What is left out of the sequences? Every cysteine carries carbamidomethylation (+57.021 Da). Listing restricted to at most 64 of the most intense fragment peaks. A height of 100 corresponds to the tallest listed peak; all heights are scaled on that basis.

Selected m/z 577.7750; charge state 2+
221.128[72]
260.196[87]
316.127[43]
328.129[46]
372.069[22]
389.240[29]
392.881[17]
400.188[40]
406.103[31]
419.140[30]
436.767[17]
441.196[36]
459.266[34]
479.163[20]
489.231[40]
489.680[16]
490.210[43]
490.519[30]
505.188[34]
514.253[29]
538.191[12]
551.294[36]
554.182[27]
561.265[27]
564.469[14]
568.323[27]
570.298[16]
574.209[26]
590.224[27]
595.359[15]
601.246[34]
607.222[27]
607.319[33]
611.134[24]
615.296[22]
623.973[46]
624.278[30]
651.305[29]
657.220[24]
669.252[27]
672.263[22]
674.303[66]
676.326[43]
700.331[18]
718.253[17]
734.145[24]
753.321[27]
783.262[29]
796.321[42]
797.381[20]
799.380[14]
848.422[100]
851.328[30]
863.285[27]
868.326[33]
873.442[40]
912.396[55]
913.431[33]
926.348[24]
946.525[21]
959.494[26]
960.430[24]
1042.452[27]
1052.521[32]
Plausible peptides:
#1 IEDM[Oxidation]FNEIK: 0.90
Mods: oxidation on M4 | Monoisotopic mass: 1153.5325 Da | Error: +2.5 ppm | Matched intensity: 13% | Bond coverage: 5 of 8 | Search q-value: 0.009 | Organism: Mus musculus | Observed mass: 1153.535 Da
Peak assignments:
260.196	y2
912.396	y7
441.196	b4-64
505.188	b4
389.240	y3
797.381	y6

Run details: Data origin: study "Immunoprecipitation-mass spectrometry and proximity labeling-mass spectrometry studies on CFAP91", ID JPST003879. The sample material stems from Mus musculus. Protease: trypsin.